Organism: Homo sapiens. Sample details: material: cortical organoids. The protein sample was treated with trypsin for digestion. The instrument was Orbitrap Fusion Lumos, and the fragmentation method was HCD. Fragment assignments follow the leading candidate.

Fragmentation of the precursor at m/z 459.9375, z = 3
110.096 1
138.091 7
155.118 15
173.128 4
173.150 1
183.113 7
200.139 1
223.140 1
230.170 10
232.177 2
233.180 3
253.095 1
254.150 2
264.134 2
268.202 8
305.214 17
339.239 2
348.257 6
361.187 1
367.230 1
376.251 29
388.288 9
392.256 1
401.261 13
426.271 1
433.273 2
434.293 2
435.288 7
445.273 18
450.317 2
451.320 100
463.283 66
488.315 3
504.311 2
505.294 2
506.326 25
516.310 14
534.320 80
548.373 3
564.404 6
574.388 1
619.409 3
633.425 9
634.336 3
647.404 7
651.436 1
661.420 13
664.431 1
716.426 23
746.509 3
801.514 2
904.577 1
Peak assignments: 305.214 intact tag | 348.257 a1 | 376.251 b1 | 434.293 y1-NH3 | 435.288 a2 | 445.273 b2-H2O | 451.320 y1 | 463.283 b2 | 506.326 a3 | 516.310 b3-H2O | 534.320 b3 | 564.404 y2 | 619.409 a4 | 633.425 y3-H3PO4 | 647.404 b4 | 716.426 b5-H3PO4 | 746.509 y4-H3PO4 | 904.577 y6-H3PO4
Top candidate: [TMTpro]-ASAIS[Phospho]IK[TMTpro], secure
Modified residues: a TMTpro tag on the N-terminus, phosphorylation on S5 and a TMTpro tag on K7 | Theoretical neutral mass: 1376.7926 Da | Error: -1.4 ppm | Intensity explained: 76% | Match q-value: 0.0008 | Taxon: Homo sapiens | Measured neutral mass: 1376.791 Da | Residues whose order the peaks leave open: none